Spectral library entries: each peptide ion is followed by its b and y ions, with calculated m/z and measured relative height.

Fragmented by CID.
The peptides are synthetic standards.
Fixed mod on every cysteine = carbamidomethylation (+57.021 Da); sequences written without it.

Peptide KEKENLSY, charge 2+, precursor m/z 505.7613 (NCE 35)
182.081;57 (y1)
258.145;9 (b2)
269.113;91 (y2)
315.166;4 (b5^2)
371.708;9 (b6^2)
382.197;9 (y3)
386.240;9 (b3)
415.224;65 (b7^2)
441.714;9 (y7^2)
496.240;26 (y4)
515.282;4 (b4)
629.325;17 (b5)
742.409;100 (b6)
753.378;35 (y6)
829.441;52 (b7)
882.420;70 (y7)

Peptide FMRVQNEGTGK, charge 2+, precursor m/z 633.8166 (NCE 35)
204.134;19 (y2)
279.116;2 (b2)
303.148;1 (y6^2)
305.182;12 (y3)
362.203;46 (y4)
388.697;3 (b6^2)
416.712;3 (y8^2)
435.217;24 (b3)
453.219;6 (b7^2)
481.729;2 (b8^2)
491.246;16 (y5)
494.762;8 (y9^2)
532.253;5 (b9^2)
534.286;13 (b4)
560.282;20 (y10^2)
605.289;29 (y6)
662.344;35 (b5)
733.348;10 (y7)
776.387;29 (b6)
832.416;25 (y8)
905.430;100 (b7)
962.451;30 (b8)
988.517;6 (y9)
1063.499;55 (b9)
1119.557;3 (y10)
1120.520;43 (b10)

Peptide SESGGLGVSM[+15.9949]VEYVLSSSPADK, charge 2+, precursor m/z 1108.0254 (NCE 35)
430.230;18 (y4)
517.262;19 (y5)
531.241;4 (b6)
588.262;2 (b7)
604.294;13 (y6)
687.331;16 (b8)
691.326;47 (y7)
774.363;6 (b9)
804.410;56 (y8)
842.909;1 (y16^2)
899.451;4 (y17^2)
903.478;32 (y9)
921.398;4 (b10)
927.961;8 (y18^2)
956.472;8 (y19^2)
999.988;31 (y20^2)
1020.467;9 (b11)
1064.509;2 (y21^2)
1066.542;37 (y10)
1149.509;9 (b12)
1195.584;39 (y11)
1294.652;27 (y12)
1312.573;9 (b13)
1411.641;20 (b14)
1441.688;15 (y13)
1524.725;19 (b15)
1528.720;100 (y14)
1611.757;6 (b16)
1627.788;11 (y15)
1684.810;39 (y16)
1698.789;5 (b17)
1785.821;6 (b18)
1797.894;2 (y17)
1854.915;1 (y18)
1953.911;1 (b20)

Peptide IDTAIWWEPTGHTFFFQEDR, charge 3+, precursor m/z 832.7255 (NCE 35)
330.166;1 (b3)
401.203;6 (b4)
514.287;8 (b5)
642.294;1 (y10^2)
694.315;2 (y5)
700.366;8 (b6)
741.344;20 (y12^2)
805.865;16 (y13^2)
841.384;2 (y6)
886.446;4 (b7)
898.905;50 (y14^2)
988.452;2 (y7)
991.945;100 (y15^2)
1015.488;3 (b8)
1039.494;1 (b17^2)
1048.487;27 (y16^2)
1084.005;7 (y17^2)
1089.500;1 (y8)
1134.529;13 (y18^2)
1192.043;4 (y19^2)

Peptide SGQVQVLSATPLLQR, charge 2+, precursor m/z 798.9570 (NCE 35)
273.119;4 (b3)
303.178;6 (y2)
372.188;7 (b4)
399.745;1 (y7^2)
416.262;8 (y3)
500.246;5 (b5)
529.346;2 (y4)
599.315;23 (b6)
613.367;2 (y11^2)
626.398;100 (y5)
662.901;2 (y12^2)
712.399;37 (b7)
727.446;83 (y6)
755.441;3 (y14^2)
870.468;27 (b9)
885.515;72 (y8)
971.516;46 (b10)
998.599;62 (y9)
1097.668;21 (y10)
1181.652;4 (b12)
1225.726;14 (y11)
1294.737;5 (b13)
1324.795;3 (y12)
1422.795;3 (b14)

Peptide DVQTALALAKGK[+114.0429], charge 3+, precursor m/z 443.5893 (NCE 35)
215.103;29 (b2)
259.158;2 (y4^2)
261.156;3 (y1)
315.700;10 (y5^2)
318.177;7 (y2)
343.161;13 (b3)
351.219;7 (y6^2)
407.761;14 (y7^2)
493.803;55 (y9^2)
506.295;1 (b10^2)
515.246;5 (b5)
517.309;21 (y4)
557.833;100 (y10^2)
607.367;11 (y11^2)
628.330;5 (b6)
630.393;9 (y5)
699.367;6 (b7)
701.430;8 (y6)
812.451;1 (b8)

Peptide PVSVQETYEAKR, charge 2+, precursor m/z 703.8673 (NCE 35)
284.160;10 (b3)
303.214;2 (y2)
374.251;14 (y3)
383.229;7 (b4)
384.206;3 (y6^2)
448.727;5 (y7^2)
503.294;18 (y4)
511.287;8 (b5)
512.757;10 (y8^2)
562.291;5 (y9^2)
605.807;100 (y10^2)
616.812;2 (b11^2)
640.330;10 (b6)
655.341;22 (y11^2)
666.357;19 (y5)
741.378;3 (b7)
767.405;43 (y6)
896.447;43 (y7)
904.441;2 (b8)
1024.506;66 (y8)
1033.484;5 (b9)
1104.521;5 (b10)
1123.574;20 (y9)
1210.606;48 (y10)
1232.616;6 (b11)
1309.675;2 (y11)

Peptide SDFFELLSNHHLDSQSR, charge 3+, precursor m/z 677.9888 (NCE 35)
203.066;1 (b2)
350.135;15 (b3)
390.210;2 (y3)
421.709;5 (y7^2)
477.242;15 (y4)
490.239;7 (y8^2)
497.203;5 (b4)
547.260;9 (y9^2)
590.776;37 (y10^2)
592.269;15 (y5)
626.246;9 (b5)
647.318;67 (y11^2)
664.307;4 (b11^2)
703.860;72 (y12^2)
705.353;27 (y6)
720.849;9 (b12^2)
739.330;9 (b6)
768.382;91 (y13^2)
778.362;5 (b13^2)
842.411;100 (y7)
852.414;6 (b7)
915.450;36 (y15^2)
929.424;1 (b16^2)
939.446;2 (b8)
972.964;2 (y16^2)
979.470;2 (y8)

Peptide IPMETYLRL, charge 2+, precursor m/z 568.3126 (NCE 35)
211.144;2 (b2)
288.203;3 (y2)
401.287;3 (y3)
463.244;2 (y7^2)
471.227;4 (b4)
502.765;15 (b8^2)
511.771;100 (y8^2)
665.398;12 (y5)
735.338;1 (b6)
794.441;18 (y6)
925.481;17 (y7)
1022.534;6 (y8)

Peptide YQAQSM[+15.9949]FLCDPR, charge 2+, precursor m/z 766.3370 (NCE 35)
272.172;78 (y2)
292.129;19 (b2)
363.166;9 (b3)
387.199;8 (y3)
491.225;6 (b4)
547.229;25 (y4)
578.257;2 (b5)
585.258;1 (y9^2)
620.776;15 (y10^2)
660.313;15 (y5)
684.805;3 (y11^2)
725.292;9 (b6)
807.382;20 (y6)
872.361;6 (b7)
954.417;11 (y7)
985.445;14 (b8)
1041.449;38 (y8)
1145.475;16 (b9)
1169.508;19 (y9)
1240.545;56 (y10)
1260.502;100 (b10)

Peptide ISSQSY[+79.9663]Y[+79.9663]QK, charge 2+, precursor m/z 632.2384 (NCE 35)
201.123;7 (b2)
275.171;1 (y2)
288.155;2 (b3)
381.119;2 (y4^2)
416.214;10 (b4)
424.635;3 (y5^2)
488.664;10 (y6^2)
503.246;3 (b5)
518.201;15 (y3)
532.180;100 (y7^2)
575.696;51 (y8^2)
746.276;4 (b6)
761.231;29 (y4)
848.263;97 (y5)
976.321;2 (y6)
989.305;3 (b7)
1063.353;40 (y7)
1117.364;7 (b8)
1150.385;13 (y8)

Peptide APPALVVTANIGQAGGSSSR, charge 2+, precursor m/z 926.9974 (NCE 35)
266.150;2 (b3)
337.187;2 (b4)
349.183;3 (y3)
436.215;6 (y4)
450.271;16 (b5)
460.233;2 (y10^2)
493.237;9 (y5)
549.340;33 (b6)
550.258;29 (y6)
603.297;4 (y13^2)
621.295;33 (y7)
648.408;41 (b7)
749.354;46 (y8)
806.375;100 (y9)
820.493;35 (b9)
842.952;15 (y18^2)
891.479;17 (y19^2)
919.459;19 (y10)
934.536;5 (b10)
1033.502;67 (y11)
1047.620;54 (b11)
1104.641;69 (b12)
1205.587;87 (y13)
1232.700;22 (b13)
1303.737;22 (b14)
1304.655;73 (y14)
1360.758;7 (b15)
1403.724;31 (y15)
1417.780;5 (b16)
1504.812;4 (b17)
1516.808;7 (y16)
1587.845;1 (y17)
1591.844;3 (b18)
1678.876;2 (b19)
1684.898;11 (y18)

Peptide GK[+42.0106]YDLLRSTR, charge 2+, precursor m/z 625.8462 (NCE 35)
228.134;12 (b2)
276.167;3 (y2)
316.696;2 (y5^2)
363.199;11 (y3)
373.238;100 (y6^2)
391.198;5 (b3)
430.751;7 (y7^2)
488.267;2 (b8^2)
506.225;4 (b4)
512.283;8 (y8^2)
519.300;2 (y4)
597.336;6 (y9^2)
619.309;1 (b5)
732.393;3 (b6)
745.468;9 (y6)
860.495;3 (y7)
888.494;10 (b7)
975.526;3 (b8)
1023.558;2 (y8)
1076.573;12 (b9)